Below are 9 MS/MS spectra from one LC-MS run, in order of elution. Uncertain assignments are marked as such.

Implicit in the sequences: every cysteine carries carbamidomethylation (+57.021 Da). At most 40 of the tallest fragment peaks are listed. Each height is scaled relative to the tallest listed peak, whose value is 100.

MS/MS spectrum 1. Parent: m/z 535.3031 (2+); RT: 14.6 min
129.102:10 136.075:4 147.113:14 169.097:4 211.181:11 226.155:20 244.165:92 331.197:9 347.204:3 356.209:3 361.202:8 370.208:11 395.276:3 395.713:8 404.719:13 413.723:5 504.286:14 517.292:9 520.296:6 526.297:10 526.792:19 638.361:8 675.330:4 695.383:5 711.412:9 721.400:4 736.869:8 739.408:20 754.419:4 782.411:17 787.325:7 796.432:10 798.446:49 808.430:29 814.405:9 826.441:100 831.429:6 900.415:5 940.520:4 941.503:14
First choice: (+26.02)-VLRENTSPK
How sure: 0.85
Organism: Homo sapiens
Observed mass: 1068.592 Da
Residues the ladder does not order: V1-L2, E4-N5
Identified fragments: 826.441 -> b7; 244.165 -> y2; 798.446 -> a7; 808.430 -> b7-H2O; 739.408 -> b6; 226.155 -> y2-H2O; 526.792 -> precursor-NH3 2+; 147.113 -> y1; 404.719 -> b7-H2O 2+; 211.181 -> a2; 370.208 -> b6 2+; 129.102 -> y1-H2O; 526.297 -> precursor-H2O 2+; 711.412 -> a6; 331.197 -> y3; 814.405 -> y7-NH3; 361.202 -> b6-H2O 2+; 638.361 -> b5; 831.429 -> y7; 413.723 -> b7 2+; 721.400 -> b6-H2O; 675.330 -> y6; 395.276 -> b3

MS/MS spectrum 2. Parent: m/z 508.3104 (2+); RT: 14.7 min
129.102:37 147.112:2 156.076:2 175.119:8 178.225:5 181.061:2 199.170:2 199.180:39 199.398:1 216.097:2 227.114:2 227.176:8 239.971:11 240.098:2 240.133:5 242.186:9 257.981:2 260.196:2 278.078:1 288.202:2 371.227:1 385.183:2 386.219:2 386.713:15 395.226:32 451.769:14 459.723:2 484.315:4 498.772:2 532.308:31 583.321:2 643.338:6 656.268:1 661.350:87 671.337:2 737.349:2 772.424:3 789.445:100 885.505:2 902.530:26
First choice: ILKETE(+14.02)LR
How sure: 0.90
Organism: Homo sapiens
Observed mass: 1014.606 Da
Residues the ladder does not order: T5-E6
Identified fragments: 789.445 -> y6; 661.350 -> y5; 199.180 -> a2; 395.226 -> y6 2+; 532.308 -> y4; 902.530 -> y7; 386.713 -> y6-NH3 2+; 451.769 -> y7 2+; 242.186 -> internal LK; 227.176 -> b2; 175.119 -> y1; 643.338 -> y5-H2O; 484.315 -> b4; 772.424 -> y6-NH3; 288.202 -> y2; 386.219 -> y6-H2O 2+; 885.505 -> y7-NH3; 371.227 -> internal LKE

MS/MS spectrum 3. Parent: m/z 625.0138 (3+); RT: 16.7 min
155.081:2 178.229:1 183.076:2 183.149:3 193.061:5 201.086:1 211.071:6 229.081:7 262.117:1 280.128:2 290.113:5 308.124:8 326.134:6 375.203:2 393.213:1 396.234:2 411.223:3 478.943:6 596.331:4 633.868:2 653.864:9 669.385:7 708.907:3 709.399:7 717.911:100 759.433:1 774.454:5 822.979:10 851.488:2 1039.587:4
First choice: (+42.01)-EGPLPAARPAGATLERPK
How sure: 0.35
Observed mass: 1872.020 Da
Identified fragments: 717.911 -> y14 2+; 822.979 -> y16 2+; 308.124 -> b3-H2O; 709.399 -> y14-NH3 2+; 229.081 -> b2; 669.385 -> y13 2+; 326.134 -> b3; 211.071 -> b2-H2O; 774.454 -> y15 2+; 1039.587 -> y10; 708.907 -> y14-H2O 2+; 633.868 -> y12 2+; 851.488 -> y17 2+; 396.234 -> internal PAAR; 155.081 -> internal GP; 201.086 -> a2

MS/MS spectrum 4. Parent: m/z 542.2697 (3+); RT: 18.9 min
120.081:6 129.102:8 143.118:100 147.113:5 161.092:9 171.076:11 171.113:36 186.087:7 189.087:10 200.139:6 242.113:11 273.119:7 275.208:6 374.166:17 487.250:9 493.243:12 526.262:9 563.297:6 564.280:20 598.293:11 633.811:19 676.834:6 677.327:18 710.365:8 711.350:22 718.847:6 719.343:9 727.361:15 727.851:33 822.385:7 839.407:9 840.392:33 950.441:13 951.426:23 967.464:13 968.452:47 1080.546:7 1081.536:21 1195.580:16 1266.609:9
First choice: unidentified
Observed mass: 1623.787 Da

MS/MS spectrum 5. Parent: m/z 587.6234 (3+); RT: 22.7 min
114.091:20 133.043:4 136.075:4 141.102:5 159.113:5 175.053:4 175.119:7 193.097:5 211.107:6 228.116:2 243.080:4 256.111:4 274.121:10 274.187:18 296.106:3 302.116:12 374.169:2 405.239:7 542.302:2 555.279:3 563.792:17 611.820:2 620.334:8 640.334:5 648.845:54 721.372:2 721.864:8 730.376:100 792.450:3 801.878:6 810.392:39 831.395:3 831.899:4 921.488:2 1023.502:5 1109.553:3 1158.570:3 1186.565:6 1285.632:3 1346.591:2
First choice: (+42.01)-VCYGLGMEHLREVR
How sure: 0.90
Organism: Homo sapiens
Observed mass: 1759.848 Da
Residues the ladder does not order: G6-E8, H9-E12
Identified fragments: 730.376 -> y12 2+; 648.845 -> y11 2+; 810.392 -> y13 2+; 114.091 -> a1; 274.187 -> y2; 563.792 -> y9 2+; 302.116 -> b2; 274.121 -> a2; 721.864 -> y12-NH3 2+; 620.334 -> y10 2+; 175.119 -> y1; 405.239 -> y6 2+; 801.878 -> y13-NH3 2+; 640.334 -> y11-NH3 2+; 133.043 -> Imm-C(cam); 136.075 -> Imm-Y; 555.279 -> y9-NH3 2+; 1109.553 -> y9-NH3; 792.450 -> y6-NH3; 921.488 -> y7-NH3; 542.302 -> y4-NH3; 721.372 -> y12-H2O 2+; 611.820 -> y10-NH3 2+

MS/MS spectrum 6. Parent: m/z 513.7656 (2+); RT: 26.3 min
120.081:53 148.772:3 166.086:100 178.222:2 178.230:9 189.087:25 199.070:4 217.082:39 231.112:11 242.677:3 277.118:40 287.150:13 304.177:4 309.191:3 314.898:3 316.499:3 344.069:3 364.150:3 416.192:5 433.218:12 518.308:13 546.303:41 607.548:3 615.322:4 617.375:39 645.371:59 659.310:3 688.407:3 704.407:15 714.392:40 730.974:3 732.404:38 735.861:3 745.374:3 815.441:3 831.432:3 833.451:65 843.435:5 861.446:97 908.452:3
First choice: FRELVSEF
How sure: 0.99
Organism: Homo sapiens
Observed mass: 1025.517 Da
Specificity: one end was not made by the enzyme
Residues the ladder does not order: F1-R2
Identified fragments: 166.086 -> y1; 861.446 -> b7; 833.451 -> a7; 645.371 -> b5; 120.081 -> Imm-F; 546.303 -> b4; 277.118 -> y2-H2O; 714.392 -> b6-H2O; 217.082 -> internal SE; 617.375 -> a5; 732.404 -> b6; 189.087 -> internal SE-CO; 704.407 -> a6; 518.308 -> a4; 287.150 -> b2-NH3; 433.218 -> b3; 416.192 -> b3-NH3; 843.435 -> b7-H2O; 304.177 -> b2; 199.070 -> internal SE-H2O; 364.150 -> y3-H2O

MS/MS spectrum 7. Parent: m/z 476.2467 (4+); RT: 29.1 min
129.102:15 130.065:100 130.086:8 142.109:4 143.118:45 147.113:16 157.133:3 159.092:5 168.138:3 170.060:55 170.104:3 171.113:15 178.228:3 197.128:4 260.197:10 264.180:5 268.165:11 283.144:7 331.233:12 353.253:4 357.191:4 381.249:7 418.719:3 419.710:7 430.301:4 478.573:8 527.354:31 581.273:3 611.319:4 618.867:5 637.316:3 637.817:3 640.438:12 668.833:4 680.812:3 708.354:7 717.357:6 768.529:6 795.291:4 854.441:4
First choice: GIWIPDGENVKIPVAIK, carrying an iron(III) ion in place of three protons (+52.911 Da) at an undetermined site
How sure: 0.90
Organism: Homo sapiens
Observed mass: 1900.958 Da
Identified fragments: 143.118 -> a2; 527.354 -> y5; 147.113 -> y1; 171.113 -> b2; 129.102 -> y1-H2O; 331.233 -> y3; 640.438 -> y6; 268.165 -> internal PVA; 260.197 -> y2; 130.086 -> y1-NH3; 381.249 -> internal IPVA; 768.529 -> y7; 159.092 -> Imm-W; 264.180 -> y5 2+; 430.301 -> y4; 357.191 -> b3

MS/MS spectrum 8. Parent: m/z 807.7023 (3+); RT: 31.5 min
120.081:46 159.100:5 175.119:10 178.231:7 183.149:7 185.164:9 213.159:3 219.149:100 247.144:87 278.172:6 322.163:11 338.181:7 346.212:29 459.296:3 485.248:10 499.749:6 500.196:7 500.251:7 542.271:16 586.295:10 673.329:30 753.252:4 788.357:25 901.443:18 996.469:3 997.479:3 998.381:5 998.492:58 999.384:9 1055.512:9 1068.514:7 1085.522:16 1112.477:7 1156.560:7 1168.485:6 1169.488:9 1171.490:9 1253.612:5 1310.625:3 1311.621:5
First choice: FVVIQNEDLGPASPLDSTFYR + an iron(III) ion in place of three protons (+52.911 Da) (site open)
How sure: 0.90
Organism: Homo sapiens
Observed mass: 2420.085 Da
Identified fragments: 219.149 -> a2; 247.144 -> b2; 998.492 -> y8; 120.081 -> Imm-F; 673.329 -> y5; 346.212 -> b3; 788.357 -> y6; 901.443 -> y7; 1085.522 -> y9; 586.295 -> y4; 485.248 -> y3; 175.119 -> y1; 185.164 -> internal VI-CO; 338.181 -> y2; 1156.560 -> y10; 500.251 -> y8 2+ 13C; 1168.485 -> b10; 499.749 -> y8 2+; 1253.612 -> y11; 998.381 -> b8; 1310.625 -> y12; 459.296 -> b4; 213.159 -> internal VI

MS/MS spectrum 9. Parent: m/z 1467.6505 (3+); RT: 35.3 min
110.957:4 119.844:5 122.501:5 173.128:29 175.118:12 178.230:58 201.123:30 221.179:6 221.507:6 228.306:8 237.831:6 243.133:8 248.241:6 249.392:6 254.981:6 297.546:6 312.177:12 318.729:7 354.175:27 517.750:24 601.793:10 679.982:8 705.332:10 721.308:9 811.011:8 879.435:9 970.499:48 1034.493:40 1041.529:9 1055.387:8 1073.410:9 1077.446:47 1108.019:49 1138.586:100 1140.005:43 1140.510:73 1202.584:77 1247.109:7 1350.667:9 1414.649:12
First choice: SLLEDDDMGDLVDAEEYLVPQQGFFCPDPAPGAGGM(+15.99)VHHR
How sure: 0.25
Runners-up: SLLEDDDMGDLVDAEEYLVPQQGFFCPDPAP(+15.99)GAGGMVHHR (0.10)
Localization is not certain.
Observed mass: 4399.930 Da
Identified fragments (top candidate): 1138.586 -> y12-CH4SO; 1202.584 -> y12; 1140.510 -> y21 2+ 13C; 1108.019 -> y21-CH4SO 2+; 1140.005 -> y21 2+; 1034.493 -> y10; 201.123 -> b2; 173.128 -> a2; 354.175 -> internal PQQ; 517.750 -> y10 2+; 312.177 -> y2; 175.118 -> y1; 1414.649 -> y14; 705.332 -> internal PQQGFF; 601.793 -> y12 2+; 1350.667 -> y14-CH4SO; 1041.529 -> y11-CH4SO; 1073.410 -> b10-H2O

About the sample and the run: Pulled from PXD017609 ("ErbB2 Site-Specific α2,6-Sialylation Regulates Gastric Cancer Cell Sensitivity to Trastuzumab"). The sample originates from Homo sapiens. The study maps site-specific N-glycosylation of the ErbB2 receptor in gastric cancer cells and asks how ST6Gal1-mediated alpha2,6-sialylation affects trastuzumab sensitivity. ErbB2 was immunoprecipitated from NCI-N87 wild-type and three CRISPR ST6GAL1 knockout clones (two biological replicates), gel-purified and analysed by glycoproteomics. The sample: material: ErbB2 immunoprecipitate, gel band. The proteins were cleaved with trypsin. Tandem mass spectra were obtained on Orbitrap Fusion by means of HCD fragmentation.